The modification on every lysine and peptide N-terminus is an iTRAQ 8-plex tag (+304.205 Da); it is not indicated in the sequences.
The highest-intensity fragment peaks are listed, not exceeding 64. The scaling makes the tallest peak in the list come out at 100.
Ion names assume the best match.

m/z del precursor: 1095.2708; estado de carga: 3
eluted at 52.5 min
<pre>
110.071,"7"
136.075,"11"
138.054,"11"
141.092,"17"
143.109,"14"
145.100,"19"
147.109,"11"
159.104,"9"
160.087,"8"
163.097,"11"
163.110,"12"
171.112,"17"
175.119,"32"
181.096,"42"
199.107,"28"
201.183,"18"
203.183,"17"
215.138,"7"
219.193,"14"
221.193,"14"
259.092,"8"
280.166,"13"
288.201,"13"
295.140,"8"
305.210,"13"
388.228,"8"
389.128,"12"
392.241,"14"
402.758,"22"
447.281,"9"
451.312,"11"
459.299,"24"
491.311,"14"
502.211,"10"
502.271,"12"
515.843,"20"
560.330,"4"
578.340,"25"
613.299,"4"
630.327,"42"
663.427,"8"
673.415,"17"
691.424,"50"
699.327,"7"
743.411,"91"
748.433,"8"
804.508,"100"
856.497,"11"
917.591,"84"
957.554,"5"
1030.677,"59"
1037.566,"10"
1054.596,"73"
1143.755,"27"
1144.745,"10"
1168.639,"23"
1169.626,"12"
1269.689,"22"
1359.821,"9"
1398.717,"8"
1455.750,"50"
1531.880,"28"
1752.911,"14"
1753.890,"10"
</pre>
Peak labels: 175.119 y1 | 388.228 y3 | 502.271 y4 | 630.327 y5 | 743.411 y6 | 856.497 y7 | 1054.596 y9 | 1168.639 y10 | 1269.689 y11 | 1398.717 y12 | 1455.750 y13 | 1752.911 y16 | 392.241 b1 | 491.311 b2 | 578.340 b3 | 691.424 b4 | 804.508 b5 | 917.591 b6 | 1030.677 b7 | 1143.755 b8 | 1359.821 b10 | 1531.880 b12 | 613.299 y5-NH3 | 1037.566 y9-NH3 | 560.330 b3-H2O | 673.415 b4-H2O | 663.427 a4 | 171.112 int. PT-CO | 181.096 int. PT-H2O | 199.107 int. PT | 215.138 int. LT | 389.128 int. TDGD | 305.210 intact tag
Call: SVSLIILLTDGDPTVGETNPTIIQNNVR (0.99)
Modifications: only the fixed ones | Matched intensity: 71% | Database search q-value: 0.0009 | Residues the ladder does not order: T9-D10, G11-D12, P13-V15, P20-T21, N26-V27

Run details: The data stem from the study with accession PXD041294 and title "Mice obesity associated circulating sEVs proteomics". The study asks how obesity changes the protein cargo of circulating small extracellular vesicles (sEVs) and how this affects breast cancer. Plasma sEVs from C57BL/6 mice fed a high fat diet or a matched control diet (4 female and 4 male each) were profiled by iTRAQ 8-plex quantitative proteomics, with all groups pooled into one labelled mixture. The sample: organism: Mus musculus; strain: C57BL/6; material: circulating small extracellular vesicles from blood; extract: ultracentrifugation-purified small extracellular vesicles, tryptic peptides; diet: control diet and high fat diet samples mixed (iTRAQ). Digestion enzyme: trypsin. The data come from Q Exactive.